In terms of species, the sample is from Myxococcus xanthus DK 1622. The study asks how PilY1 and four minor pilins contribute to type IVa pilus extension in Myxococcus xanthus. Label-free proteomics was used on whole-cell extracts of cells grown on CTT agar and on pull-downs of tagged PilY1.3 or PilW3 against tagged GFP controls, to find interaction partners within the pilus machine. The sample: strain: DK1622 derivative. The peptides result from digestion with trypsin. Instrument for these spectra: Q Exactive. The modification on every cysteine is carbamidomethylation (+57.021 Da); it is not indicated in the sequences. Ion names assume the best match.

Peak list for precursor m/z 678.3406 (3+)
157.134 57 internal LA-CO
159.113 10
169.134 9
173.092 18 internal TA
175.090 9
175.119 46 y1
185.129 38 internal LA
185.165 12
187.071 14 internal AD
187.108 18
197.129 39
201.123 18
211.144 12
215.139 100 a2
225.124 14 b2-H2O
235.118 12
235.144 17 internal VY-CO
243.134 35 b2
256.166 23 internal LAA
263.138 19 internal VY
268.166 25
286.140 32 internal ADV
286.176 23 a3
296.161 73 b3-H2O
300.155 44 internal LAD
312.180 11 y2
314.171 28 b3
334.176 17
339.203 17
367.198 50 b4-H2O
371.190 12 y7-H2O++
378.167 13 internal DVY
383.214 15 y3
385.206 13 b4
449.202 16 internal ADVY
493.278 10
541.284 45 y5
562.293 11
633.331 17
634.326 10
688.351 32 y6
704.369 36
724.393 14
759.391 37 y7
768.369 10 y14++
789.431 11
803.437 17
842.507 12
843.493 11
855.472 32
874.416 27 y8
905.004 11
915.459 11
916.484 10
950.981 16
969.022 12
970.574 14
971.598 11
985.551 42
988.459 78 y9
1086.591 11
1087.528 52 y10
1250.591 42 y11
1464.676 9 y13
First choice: ELAALADVYVNDAFGTAHR [0.99]
Formula: C90H137N25O29
Calculated mass: 2032.0014 Da
Precursor error: -0.7 ppm
Precursor neutral mass: 2032.000 Da